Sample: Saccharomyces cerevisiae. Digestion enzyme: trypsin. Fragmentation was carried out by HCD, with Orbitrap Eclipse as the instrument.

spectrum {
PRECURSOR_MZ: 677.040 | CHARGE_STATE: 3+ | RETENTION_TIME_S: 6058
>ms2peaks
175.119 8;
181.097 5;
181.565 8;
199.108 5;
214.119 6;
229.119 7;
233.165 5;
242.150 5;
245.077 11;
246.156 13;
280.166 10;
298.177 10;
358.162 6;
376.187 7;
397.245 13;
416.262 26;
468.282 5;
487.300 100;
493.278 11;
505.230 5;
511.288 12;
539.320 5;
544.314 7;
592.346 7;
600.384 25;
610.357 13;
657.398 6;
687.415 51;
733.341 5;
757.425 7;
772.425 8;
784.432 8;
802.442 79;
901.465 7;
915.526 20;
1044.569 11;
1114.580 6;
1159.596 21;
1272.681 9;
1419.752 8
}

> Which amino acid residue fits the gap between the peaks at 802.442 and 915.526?
The gap equals 113.084 and corresponds to leucine or isoleucine (L/I), which has a residue mass of 113.084.

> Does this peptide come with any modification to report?
The answer is yes: acetylation on K17.

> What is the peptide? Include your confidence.
AAAPTVVFLDELDSIAK[Acetyl]AR [0.99]

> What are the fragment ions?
[(175.119, "y1"), (246.156, "y2"), (416.262, "y3"), (487.300, "y4"), (600.384, "y5"), (687.415, "y6"), (802.442, "y7"), (915.526, "y8"), (1044.569, "y9"), (1159.596, "y10"), (1272.681, "y11"), (1419.752, "y12"), (214.119, "b3"), (511.288, "b6"), (610.357, "b7"), (757.425, "b8"), (1114.580, "b11"), (784.432, "y7-18"), (493.278, "b6-18"), (592.346, "b7-18"), (181.097, "PT-18 internal"), (199.108, "PT internal"), (229.119, "LD internal"), (242.150, "AK[Acetyl] internal"), (245.077, "DE internal"), (280.166, "PTV-18 internal"), (298.177, "PTV internal"), (358.162, "LDE internal"), (376.187, "FLD internal"), (397.245, "PTVV internal"), (505.230, "FLDE internal"), (544.314, "PTVVF internal"), (657.398, "PTVVFL internal")]

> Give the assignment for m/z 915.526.
That's y8 at m/z 915.526, in other words the last 8 residues (LDSIAKAR), charge 1+.

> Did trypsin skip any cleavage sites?
No missed sites.

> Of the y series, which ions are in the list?
y1, y2, y3, y4, y5, y6, y7, y8, y9, y10, y11 and y12.

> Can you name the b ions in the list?
b3, b6, b7, b8 and b11.